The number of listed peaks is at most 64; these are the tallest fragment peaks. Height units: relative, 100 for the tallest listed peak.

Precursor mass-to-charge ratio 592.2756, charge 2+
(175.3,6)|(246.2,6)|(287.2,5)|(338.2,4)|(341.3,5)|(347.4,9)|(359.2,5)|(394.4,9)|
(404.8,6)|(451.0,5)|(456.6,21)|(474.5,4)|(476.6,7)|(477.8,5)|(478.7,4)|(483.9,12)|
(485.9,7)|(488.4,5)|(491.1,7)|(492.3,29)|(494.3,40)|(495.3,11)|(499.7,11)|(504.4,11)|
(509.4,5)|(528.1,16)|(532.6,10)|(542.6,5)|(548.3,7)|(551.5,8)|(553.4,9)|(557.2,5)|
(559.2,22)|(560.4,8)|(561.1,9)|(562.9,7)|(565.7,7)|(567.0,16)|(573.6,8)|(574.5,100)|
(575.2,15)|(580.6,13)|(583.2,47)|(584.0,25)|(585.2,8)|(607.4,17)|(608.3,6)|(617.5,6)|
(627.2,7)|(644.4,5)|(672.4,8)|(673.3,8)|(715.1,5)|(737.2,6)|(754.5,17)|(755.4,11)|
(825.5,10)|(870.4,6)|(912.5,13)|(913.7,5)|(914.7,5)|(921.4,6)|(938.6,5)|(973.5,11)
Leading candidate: EAASAM[Oxidation]IM[Oxidation]TAR (0.99)
Chemical formula: C46H82N14O18S2
Monoisotopic mass: 1182.5373 Da
Error: -0.5 ppm
Intensity explained: 37%
Observed mass: 1182.537 Da
Order taken from the database: none
Explained peaks: [(583.2, "parent-H2O^2"), (494.3, "y4"), (492.3, "y9^2"), (559.2, "b6-H2O"), (607.4, "y5"), (754.5, "y6"), (528.1, "y10^2"), (912.5, "y8"), (495.3, "y4 M+1"), (825.5, "y7"), (347.4, "y3"), (672.4, "b7-H2O"), (608.3, "y5 M+1"), (175.3, "y1"), (246.2, "y2"), (359.2, "b4"), (938.6, "b9"), (341.3, "b4-H2O"), (913.7, "y8 M+1")]

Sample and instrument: The study covers Bathymodiolus thermophilus and Bathymodiolus azoricus. Experimental condition: material: gill tissue. The peptides come from proteins digested with trypsin. Fragments were measured at unit resolution, so match them within 0.5 m/z.